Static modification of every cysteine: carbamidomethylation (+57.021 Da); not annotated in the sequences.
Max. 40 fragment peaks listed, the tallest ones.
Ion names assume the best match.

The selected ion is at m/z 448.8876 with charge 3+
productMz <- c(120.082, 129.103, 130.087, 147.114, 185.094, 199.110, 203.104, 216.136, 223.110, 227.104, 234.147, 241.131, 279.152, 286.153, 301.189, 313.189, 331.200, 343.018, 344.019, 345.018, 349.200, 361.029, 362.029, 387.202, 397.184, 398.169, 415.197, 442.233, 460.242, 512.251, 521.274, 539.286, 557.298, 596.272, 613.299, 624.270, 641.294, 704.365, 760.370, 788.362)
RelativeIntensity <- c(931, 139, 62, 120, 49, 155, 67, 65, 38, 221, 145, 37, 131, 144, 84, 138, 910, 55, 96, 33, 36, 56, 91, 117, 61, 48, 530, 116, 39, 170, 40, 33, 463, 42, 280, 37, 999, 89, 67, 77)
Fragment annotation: 147.114 -> y1, 234.147 -> y2, 331.200 -> y3, 460.242 -> y4, 557.298 -> y5, 279.152 -> y5^2, 704.365 -> y6, 286.153 -> b2, 415.197 -> b3, 512.251 -> b4, 641.294 -> b5, 788.362 -> b6, 129.103 -> y1-H2O, 130.087 -> y1-NH3, 216.136 -> y2-H2O, 313.189 -> y3-H2O, 442.233 -> y4-H2O, 539.286 -> y5-H2O, 397.184 -> b3-H2O, 398.169 -> b3-NH3, 624.270 -> b5-NH3, 387.202 -> a3, 613.299 -> a5, 760.370 -> a6, 185.094 -> int(PS), 199.110 -> int(EP-CO), 227.104 -> int(EP), 120.082 -> Imm-F
Candidate peptides: {"REEPEFPEPSK": "secure"}
Molecular formula: C59H89N15O21; Calculated monoisotopic mass: 1343.6357 Da; Explained intensity: 90%; Bonds covered: 9 of 10; Protein: Serine-rich coiled-coil domain-containing protein 1 (CCSER1, Q9C0I3); Protein positions: 564-574; Organism: Homo sapiens; Precursor neutral mass: 1343.641 Da; Order not shown by the fragments: R1-E2

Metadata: Source organism: Homo sapiens. The peptides result from digestion with trypsin. Peptides were fragmented with HCD.